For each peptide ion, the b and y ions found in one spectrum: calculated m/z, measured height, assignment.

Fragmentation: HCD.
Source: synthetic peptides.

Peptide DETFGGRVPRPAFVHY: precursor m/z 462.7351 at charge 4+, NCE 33
182.081 53 y1
245.077 38 b2
319.140 30 y2
346.124 3 b3
433.575 4 y11(3+)
452.583 51 y12(3+)
493.764 4 y8(2+)
501.605 51 y13(3+)
510.600 5 b14(3+)
535.288 100 y14(3+)
543.298 7 y9(2+)
578.302 9 y15(3+)
621.349 4 y10(2+)
642.328 2 b12(2+)
649.859 2 y11(2+)
678.370 7 y12(2+)
715.862 2 b13(2+)
733.367 3 y6
751.904 3 y13(2+)
765.397 2 b14(2+)

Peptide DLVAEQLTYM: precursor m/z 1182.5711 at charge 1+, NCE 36
150.058 2 y1
229.118 79 b2
313.122 12 y2
328.187 100 b3
399.224 56 b4
414.169 2 y3
528.266 39 b5
655.312 2 y5
656.325 20 b6
769.409 14 b7
870.457 3 b8

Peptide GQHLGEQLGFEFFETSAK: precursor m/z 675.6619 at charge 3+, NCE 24
147.113 9 y1
186.087 4 b2
218.150 5 y2
305.182 10 y3
323.146 4 b3
341.674 3 y6(2+)
375.680 9 b7(2+)
406.230 22 y4
415.208 12 y7(2+)
432.222 21 b8(2+)
436.230 3 b4
460.733 18 b9(2+)
479.729 5 y8(2+)
493.252 4 b5
534.267 21 b10(2+)
535.272 33 y5
553.264 17 y9(2+)
581.774 4 y10(2+)
598.788 26 b11(2+)
622.294 10 b6
638.316 5 y11(2+)
672.323 6 b12(2+)
682.341 63 y6
745.857 3 b13(2+)
750.353 46 b7
829.409 100 y7
863.437 29 b8
920.449 44 y16(2+)
920.458 44 b9
958.452 61 y8
1067.527 13 b10
1105.520 28 y9
1162.542 55 y10
1196.569 13 b11
1275.626 5 y11
1343.638 3 b12

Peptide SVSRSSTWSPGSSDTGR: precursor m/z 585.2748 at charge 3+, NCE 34
175.119 10 y1
187.108 5 b2
232.140 4 y2
333.188 34 y3
388.680 73 y8(2+)
448.215 8 y4
535.247 16 y5
575.760 4 y11(2+)
604.305 3 b6
622.279 25 y6
679.301 75 y7
705.353 31 b7
776.353 100 y8
784.358 8 y15(2+)
891.432 21 b8
978.464 42 b9
1049.465 3 y10

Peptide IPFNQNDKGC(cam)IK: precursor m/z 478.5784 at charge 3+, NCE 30
147.113 10 y1
211.144 8 b2
260.197 3 y2
303.176 2 y5(2+)
360.689 1 y6(2+)
420.228 1 y3
477.249 16 y4
481.740 5 y8(2+)
538.761 45 y9(2+)
587.769 3 b10(2+)
605.344 11 y5
612.296 75 y10(2+)
660.822 100 y11(2+)
720.371 4 y6
834.414 8 y7
962.472 6 y8
1076.515 8 y9
1223.584 2 y10

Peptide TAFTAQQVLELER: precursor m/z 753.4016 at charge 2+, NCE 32
173.092 55 b2
175.119 24 y1
304.162 17 y2
320.160 31 b3
417.246 30 y3
421.208 14 b4
492.245 7 b5
507.783 3 y8(2+)
543.301 2 y9(2+)
546.288 38 y4
593.825 1 y10(2+)
620.304 4 b6
659.372 67 y5
667.359 3 y11(2+)
748.362 4 b7
758.441 61 y6
847.431 4 b8
886.499 83 y7
960.515 1 b9
1014.558 100 y8
1085.595 96 y9
1186.643 85 y10
1333.711 25 y11

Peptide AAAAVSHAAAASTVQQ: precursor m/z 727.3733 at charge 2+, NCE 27
143.081 5 b2
147.076 69 y1
214.119 7 b3
275.135 100 y2
285.156 9 b4
374.203 14 y3
375.698 2 b9(2+)
384.224 6 b5
411.217 14 b10(2+)
446.735 31 b11(2+)
471.256 2 b6
475.251 7 y4
490.251 4 b12(2+)
540.775 2 b13(2+)
562.283 12 y5
590.309 6 b14(2+)
608.315 12 b7
633.320 5 y6
654.339 2 b15(2+)
679.352 25 b8
704.357 4 y7
750.389 42 b9
821.426 57 b10
892.464 80 b11
979.496 28 b12
983.490 2 y10
1070.522 4 y11
1080.543 22 b13
1169.591 2 y12
1179.612 51 b14
1307.670 39 b15

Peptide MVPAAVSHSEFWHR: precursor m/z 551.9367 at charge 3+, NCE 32
175.119 35 y1
231.116 23 b2
312.178 10 y2
431.204 6 y6(2+)
498.257 14 y3
499.733 12 y7(2+)
592.783 12 y9(2+)
628.302 50 y10(2+)
645.326 15 y4
663.821 54 y11(2+)
712.347 100 y12(2+)
761.881 2 y13(2+)
774.368 11 y5
861.400 33 y6
998.459 11 y7
1085.491 28 y8
1184.560 7 y9
1326.634 3 y11

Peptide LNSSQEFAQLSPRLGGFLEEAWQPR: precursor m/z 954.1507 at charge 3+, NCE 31
175.119 50 y1
228.134 78 b2
272.172 18 y2
315.166 30 b3
400.230 7 y3
530.257 7 b5
586.310 8 y4
657.347 15 y5
659.299 8 b6
779.910 7 y13(2+)
786.389 17 y6
806.368 6 b7
828.436 64 y14(2+)
871.952 100 y15(2+)
877.405 7 b8
915.432 13 y7
928.494 54 y16(2+)
992.524 52 y17(2+)
1028.042 78 y18(2+)
1101.576 69 y19(2+)
1166.098 42 y20(2+)
1230.127 20 y21(2+)
1231.111 69 b22(2+)
1232.606 6 y10
1273.643 20 y22(2+)
1289.627 8 y11
1317.159 20 y23(2+)

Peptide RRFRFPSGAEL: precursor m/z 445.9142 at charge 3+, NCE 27
132.102 29 y1
157.108 1 b2(2+)
261.145 1 y2
308.693 1 b4(2+)
382.227 2 b5(2+)
474.270 1 b7(2+)
502.780 9 b8(2+)
538.299 40 b9(2+)
573.288 4 y6
602.820 100 b10(2+)

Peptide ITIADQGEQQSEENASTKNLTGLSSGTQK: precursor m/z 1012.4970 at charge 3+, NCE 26
147.113 2 y1
215.139 57 b2
275.171 4 y2
328.223 14 b3
376.219 3 y3
399.260 18 b4
433.241 9 y4
496.275 7 y10(2+)
514.287 18 b5
520.273 16 y5
607.305 32 y6
617.344 5 y12(2+)
642.346 10 b6
667.867 4 y13(2+)
699.367 4 b7
711.383 12 y14(2+)
720.389 6 y7
746.902 7 y15(2+)
777.410 26 y8
803.923 9 y16(2+)
828.410 3 b8
868.445 14 y17(2+)
878.458 28 y9
932.966 12 y18(2+)
956.468 3 b9
976.482 43 y19(2+)
991.542 12 y10
1040.511 25 y20(2+)
1079.517 2 b20(2+)
1084.527 3 b10
1104.541 31 y21(2+)
1105.585 38 y11
1158.551 2 b22(2+)
1169.062 20 y22(2+)
1171.559 3 b11
1197.573 100 y23(2+)
1233.680 6 y12
1261.602 33 y24(2+)
1319.115 70 y25(2+)
1334.727 5 y13
1354.634 66 y26(2+)
1411.176 23 y27(2+)
1421.759 7 y14
1461.700 6 y28(2+)
1492.797 3 y15
1606.839 4 y16
1951.957 2 y19

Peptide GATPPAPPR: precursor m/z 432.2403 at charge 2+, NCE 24
129.066 1 b2
175.119 1 y1
230.114 5 b3
269.161 10 y5(2+)
317.687 100 y6(2+)
327.166 1 b4
368.211 6 y7(2+)
369.224 3 y3
440.262 3 y4
495.256 1 b6
537.314 28 y5
634.367 21 y6
735.415 1 y7

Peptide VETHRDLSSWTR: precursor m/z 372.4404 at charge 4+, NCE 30
138.587 1 y2(2+)
175.119 28 y1
229.118 19 b2
231.627 1 y3(2+)
246.789 1 b6(3+)
275.143 3 y4(2+)
276.167 100 y2
312.167 5 b5(2+)
330.166 1 b3
369.680 20 b6(2+)
386.532 2 y9(3+)
420.214 4 y10(3+)
426.222 8 b7(2+)
462.246 33 y3
469.738 9 b8(2+)
510.765 3 y8(2+)
513.254 1 b9(2+)
549.278 13 y4
579.294 5 y9(2+)
623.326 4 b5
629.818 2 y10(2+)
636.310 5 y5
738.353 6 b6
851.437 1 b7

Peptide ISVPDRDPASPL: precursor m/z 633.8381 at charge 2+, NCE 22
132.102 1 y1
201.123 7 b2
229.155 100 y2
300.192 4 b3
316.187 14 y3
387.224 1 y4
397.245 1 b4
476.248 1 b9(2+)
484.246 41 y9(2+)
512.271 1 b5
519.764 4 b10(2+)
533.780 16 y10(2+)
568.291 4 b11(2+)
577.296 3 y11(2+)
599.304 1 y6
668.373 1 b6
755.405 1 y7
783.400 5 b7
870.432 1 y8
880.452 1 b8
951.489 15 b9
967.484 60 y9
1038.521 78 b10
1066.553 3 y10
1153.585 3 y11